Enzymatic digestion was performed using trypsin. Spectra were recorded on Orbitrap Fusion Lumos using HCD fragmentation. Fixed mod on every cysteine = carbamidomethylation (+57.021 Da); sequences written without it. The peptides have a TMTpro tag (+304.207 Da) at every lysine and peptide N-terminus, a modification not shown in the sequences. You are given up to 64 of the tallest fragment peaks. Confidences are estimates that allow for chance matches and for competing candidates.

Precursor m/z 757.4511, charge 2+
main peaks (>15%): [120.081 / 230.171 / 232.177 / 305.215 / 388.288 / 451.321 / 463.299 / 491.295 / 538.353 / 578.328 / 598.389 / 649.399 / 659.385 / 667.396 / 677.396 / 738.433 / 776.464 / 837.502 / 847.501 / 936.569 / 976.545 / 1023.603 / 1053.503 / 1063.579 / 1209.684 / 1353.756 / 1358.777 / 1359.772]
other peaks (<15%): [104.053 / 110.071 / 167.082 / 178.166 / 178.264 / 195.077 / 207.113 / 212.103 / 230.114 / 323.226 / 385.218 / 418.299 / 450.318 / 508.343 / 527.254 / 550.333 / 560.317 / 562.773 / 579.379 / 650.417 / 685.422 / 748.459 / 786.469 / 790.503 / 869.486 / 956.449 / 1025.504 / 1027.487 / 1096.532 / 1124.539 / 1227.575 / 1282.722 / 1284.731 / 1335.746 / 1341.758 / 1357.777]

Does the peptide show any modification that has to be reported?
No, nothing to report.

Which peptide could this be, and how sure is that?
WSVVAESK, probability 0.99

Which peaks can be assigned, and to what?
ion	m/z
y1	451.321
y2	538.353
y3	667.396
y4	738.433
y5	837.502
y6	936.569
y7	1023.603
b1	491.295
b2	578.328
b3	677.396
b4	776.464
b5	847.501
b6	976.545
b7	1063.579
b2-H2O	560.317
b3-H2O	659.385
a1	463.299
a2	550.333
a3	649.399
whole tag	305.215

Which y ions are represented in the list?
y1, y2, y3, y4, y5, y6 and y7.

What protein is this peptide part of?
Titin (Ttn, A2ASS6), residues 26048 to 26055.

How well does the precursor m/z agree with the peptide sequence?
The computed m/z is 757.4471; the error is therefore +5.2 ppm.